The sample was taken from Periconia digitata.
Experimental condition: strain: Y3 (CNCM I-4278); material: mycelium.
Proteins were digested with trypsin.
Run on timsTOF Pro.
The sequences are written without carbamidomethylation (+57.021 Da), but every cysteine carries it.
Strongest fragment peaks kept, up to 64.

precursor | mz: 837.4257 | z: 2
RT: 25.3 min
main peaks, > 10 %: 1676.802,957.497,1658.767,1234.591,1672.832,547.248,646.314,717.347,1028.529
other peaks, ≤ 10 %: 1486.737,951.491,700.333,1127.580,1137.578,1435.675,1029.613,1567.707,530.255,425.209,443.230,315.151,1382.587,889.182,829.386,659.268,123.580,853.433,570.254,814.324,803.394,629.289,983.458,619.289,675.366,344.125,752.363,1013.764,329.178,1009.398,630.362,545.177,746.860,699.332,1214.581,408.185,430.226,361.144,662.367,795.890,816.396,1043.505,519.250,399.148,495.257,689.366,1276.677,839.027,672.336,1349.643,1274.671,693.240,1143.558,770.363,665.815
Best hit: AVNDFVAPGGAGETLQK
Confidence: 0.90
PTMs: none
Mass error: -3.1 ppm
Backbone bonds with an ion: 6 of 16
Source protein: Carnitine O-acetyltransferase, mitochondrial (PDIGIT_LOCUS4247, A0A9W4U855)
Location: 95-111
Taxon: Periconia digitata
Order not fixed by the main ion series: A1-V2, N3-D4, P8-A11, G12-K17
Peak assignments: 519.250 a5, 547.248 b5, 629.289 b6-NH3, 646.314 b6, 675.366 y6, 699.332 b7-H2O, 700.333 b7-NH3, 717.347 b7, 752.363 y15++, 853.433 b9-H2O, 957.497 y10, 1028.529 y11, 1127.580 y12, 1274.671 y13, 1486.737 y15-NH3